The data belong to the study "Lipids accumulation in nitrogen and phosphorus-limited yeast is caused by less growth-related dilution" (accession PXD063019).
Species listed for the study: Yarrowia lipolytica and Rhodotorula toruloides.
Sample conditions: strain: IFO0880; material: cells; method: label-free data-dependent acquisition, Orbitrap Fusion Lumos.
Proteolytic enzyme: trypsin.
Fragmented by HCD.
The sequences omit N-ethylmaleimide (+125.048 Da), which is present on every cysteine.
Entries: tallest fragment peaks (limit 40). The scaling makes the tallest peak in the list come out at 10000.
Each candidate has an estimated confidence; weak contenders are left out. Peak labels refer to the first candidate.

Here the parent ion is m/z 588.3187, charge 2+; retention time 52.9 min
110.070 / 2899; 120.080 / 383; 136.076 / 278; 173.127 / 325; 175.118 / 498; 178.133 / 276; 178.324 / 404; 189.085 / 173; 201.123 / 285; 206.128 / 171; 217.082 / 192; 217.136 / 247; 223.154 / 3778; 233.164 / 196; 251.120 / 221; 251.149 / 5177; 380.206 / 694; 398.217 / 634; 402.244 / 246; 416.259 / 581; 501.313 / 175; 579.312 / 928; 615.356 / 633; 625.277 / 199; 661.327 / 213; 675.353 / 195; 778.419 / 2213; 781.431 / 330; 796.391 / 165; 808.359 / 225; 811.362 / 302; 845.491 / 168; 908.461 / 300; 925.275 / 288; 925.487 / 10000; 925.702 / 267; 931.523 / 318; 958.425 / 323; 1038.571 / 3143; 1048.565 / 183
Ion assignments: 925.487 -> y7; 251.149 -> b2; 223.154 -> a2; 1038.571 -> y8; 110.070 -> H immonium; 778.419 -> y6; 579.312 -> precursor-H2O^2+; 380.206 -> b3-H2O; 398.217 -> b3; 615.356 -> y5; 175.118 -> y1; 120.080 -> F immonium; 908.461 -> y7-NH3; 136.076 -> Y immonium; 402.244 -> y3; 501.313 -> y4
Ranking:
- HLFYNVLNR - 0.99
Modifications: none
Chemical formula: C55H82N16O13
Calculated monoisotopic mass: 1174.6247 Da
Mass error: -1.6 ppm
Share of listed intensity explained: 84%
Measured neutral mass: 1174.623 Da
Residues the ladder does not order: L7-N8